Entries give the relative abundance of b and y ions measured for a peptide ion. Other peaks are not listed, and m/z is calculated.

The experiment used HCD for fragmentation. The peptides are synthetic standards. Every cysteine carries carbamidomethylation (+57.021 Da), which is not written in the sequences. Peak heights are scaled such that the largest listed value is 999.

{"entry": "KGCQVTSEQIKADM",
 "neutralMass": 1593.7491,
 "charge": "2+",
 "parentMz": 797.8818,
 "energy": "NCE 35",
 "peakList": [[150.0583, 122, "y1"], [186.1237, 92, "b2"], [265.0853, 128, "y2"], [336.1224, 33, "y3"], [346.1544, 135, "b3"], [381.1842, 22, "b7(2+)"], [445.7055, 72, "b8(2+)"], [464.2173, 999, "y4"], [474.2129, 146, "b4"], [509.7347, 40, "b9(2+)"], [566.2768, 23, "b10(2+)"], [573.2814, 480, "b5"], [577.3014, 163, "y5"], [630.3243, 46, "b11(2+)"], [665.8428, 507, "b12(2+)"], [674.3290, 351, "b6"], [705.3600, 43, "y6"], [723.3563, 373, "b13(2+)"], [761.3610, 238, "b7"], [834.4026, 27, "y7"], [890.4036, 453, "b8"], [921.4346, 46, "y8"], [1018.4622, 789, "b9"], [1022.4823, 83, "y9"], [1121.5507, 35, "y10"], [1131.5463, 511, "b10"], [1249.6093, 22, "y11"]]}

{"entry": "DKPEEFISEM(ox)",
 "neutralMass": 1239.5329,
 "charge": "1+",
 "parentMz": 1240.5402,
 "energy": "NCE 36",
 "peakList": [[166.0532, 488, "y1"], [244.1292, 430, "b2"], [295.0958, 187, "y2"], [341.1819, 52, "b3"], [382.1279, 536, "y3"], [470.2245, 262, "b4"], [495.2119, 221, "y4"], [599.2672, 599, "b5"], [642.2803, 193, "y5"], [746.3356, 926, "b6"], [771.3229, 62, "y6"], [859.4196, 999, "b7"], [946.4517, 292, "b8"], [997.4183, 474, "y8"], [1075.4943, 290, "b9"], [1125.5133, 63, "y9"]]}

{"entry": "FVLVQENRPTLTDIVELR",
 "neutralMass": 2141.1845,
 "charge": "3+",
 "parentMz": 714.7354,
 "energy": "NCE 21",
 "peakList": [[175.1190, 29, "y1"], [247.1441, 415, "b2"], [288.2030, 26, "y2"], [315.2027, 20, "y5(2+)"], [360.2282, 266, "b3"], [417.2456, 14, "y3"], [423.2400, 10, "y7(2+)"], [459.2966, 122, "b4"], [479.7820, 10, "y8(2+)"], [493.7745, 51, "b8(2+)"], [516.3140, 54, "y4"], [578.8323, 39, "y10(2+)"], [587.3552, 41, "b5"], [592.8248, 17, "b10(2+)"], [629.3981, 37, "y5"], [649.3668, 34, "b11(2+)"], [656.8828, 39, "y11(2+)"], [699.8906, 30, "b12(2+)"], [713.9042, 148, "y12(2+)"], [716.3978, 28, "b6"], [744.4250, 51, "y6"], [757.4041, 36, "b13(2+)"], [778.4255, 241, "y13(2+)"], [813.9461, 13, "b14(2+)"], [842.4548, 799, "y14(2+)"], [845.4727, 63, "y7"], [863.4803, 11, "b15(2+)"], [891.9891, 599, "y15(2+)"], [928.0016, 12, "b16(2+)"], [948.5311, 999, "y16(2+)"], [986.5418, 22, "b8"], [998.0653, 36, "y17(2+)"], [1156.6572, 33, "y10"]]}

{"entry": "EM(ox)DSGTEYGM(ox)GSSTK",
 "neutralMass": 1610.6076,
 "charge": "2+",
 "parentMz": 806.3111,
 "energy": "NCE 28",
 "peakList": [[147.1128, 132, "y1"], [248.1605, 161, "y2"], [277.0853, 292, "b2"], [335.1925, 271, "y3"], [392.1122, 122, "b3"], [422.2245, 163, "y4"], [479.2460, 353, "y5"], [626.2814, 137, "y6"], [683.3029, 999, "y7"], [846.3662, 872, "y8"], [975.4088, 595, "y9"], [1076.4564, 284, "y10"], [1133.4779, 681, "y11"], [1220.5100, 261, "y12"], [1335.5369, 480, "y13"]]}

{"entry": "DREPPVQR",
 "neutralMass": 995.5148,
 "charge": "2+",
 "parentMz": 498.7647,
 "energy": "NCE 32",
 "peakList": [[175.1190, 273, "y1"], [272.1353, 82, "b2"], [401.1779, 250, "b3"], [441.2512, 999, "y7(2+)"], [596.3515, 472, "y5"], [694.3519, 198, "b6"], [725.3940, 95, "y6"], [822.4105, 224, "b7"]]}

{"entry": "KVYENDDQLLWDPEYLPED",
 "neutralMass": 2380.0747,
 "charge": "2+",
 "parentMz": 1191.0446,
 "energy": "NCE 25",
 "peakList": [[360.1401, 999, "y3"], [473.2242, 170, "y4"], [862.3829, 210, "y7"], [873.4045, 41, "b14(2+)"], [954.9362, 87, "b15(2+)"], [977.4099, 114, "y8"], [992.4319, 19, "b8"], [1011.4782, 84, "b16(2+)"], [1105.5160, 69, "b9"], [1124.5259, 18, "b18(2+)"], [1163.4891, 58, "y9"], [1218.6001, 143, "b10"], [1404.6794, 111, "b11"], [1519.7063, 57, "b12"]]}

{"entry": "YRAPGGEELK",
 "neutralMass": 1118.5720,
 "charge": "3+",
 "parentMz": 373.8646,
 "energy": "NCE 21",
 "peakList": [[147.1128, 135, "y1"], [196.1080, 44, "b3(2+)"], [244.6344, 25, "b4(2+)"], [259.6447, 26, "y4(2+)"], [260.1969, 188, "y2"], [273.1452, 158, "b5(2+)"], [288.1554, 123, "y5(2+)"], [301.6559, 104, "b6(2+)"], [320.1717, 138, "b2"], [365.1925, 290, "y7(2+)"], [366.1772, 71, "b7(2+)"], [389.2395, 183, "y3"], [391.2088, 999, "b3"], [400.7111, 35, "y8(2+)"], [430.6985, 41, "b8(2+)"], [478.7616, 302, "y9(2+)"], [518.2820, 133, "y4"], [545.2831, 211, "b5"], [575.3035, 430, "y5"], [602.3045, 139, "b6"], [632.3250, 697, "y6"], [729.3777, 42, "y7"], [731.3471, 67, "b7"], [860.3897, 47, "b8"]]}

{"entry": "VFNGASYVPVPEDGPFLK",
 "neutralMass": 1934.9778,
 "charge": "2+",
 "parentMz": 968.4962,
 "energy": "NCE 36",
 "peakList": [[147.1128, 66, "y1"], [247.1441, 112, "b2"], [260.1969, 124, "y2"], [361.1870, 29, "b3"], [407.2653, 15, "y3"], [418.2085, 43, "b4"], [489.2456, 22, "b5"], [504.3181, 186, "y4"], [561.3395, 680, "y5"], [676.3665, 216, "y6"], [739.3409, 24, "b7"], [805.4091, 44, "y7"], [838.4094, 15, "b8"], [902.4618, 999, "y8"], [1001.5302, 49, "y9"], [1098.5830, 395, "y10"], [1197.6514, 69, "y11"], [1447.7467, 19, "y13"]]}

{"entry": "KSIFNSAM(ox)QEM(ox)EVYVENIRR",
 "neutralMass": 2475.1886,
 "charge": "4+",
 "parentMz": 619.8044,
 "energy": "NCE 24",
 "peakList": [[175.1190, 188, "y1"], [329.2183, 102, "b3"], [339.1845, 128, "b6(2+)"], [374.7030, 116, "b7(2+)"], [393.7327, 80, "y6(2+)"], [442.2274, 64, "y10(3+)"], [448.2207, 297, "b8(2+)"], [475.2643, 159, "y7(2+)"], [476.2867, 127, "b4"], [485.2416, 72, "y11(3+)"], [512.2501, 122, "b9(2+)"], [524.7985, 214, "y8(2+)"], [527.9279, 88, "y12(3+)"], [576.7713, 181, "b10(2+)"], [576.9396, 501, "y13(3+)"], [589.3198, 352, "y9(2+)"], [590.3297, 152, "b5"], [629.6293, 98, "y15(3+)"], [662.8375, 999, "y10(2+)"], [667.6437, 87, "y16(3+)"], [677.3617, 296, "b6"], [716.6664, 83, "y17(3+)"], [727.3588, 715, "y11(2+)"], [748.3988, 427, "b7"], [791.3881, 888, "y12(2+)"], [864.9058, 676, "y13(2+)"], [895.4342, 185, "b8"], [1023.4928, 76, "b9"]]}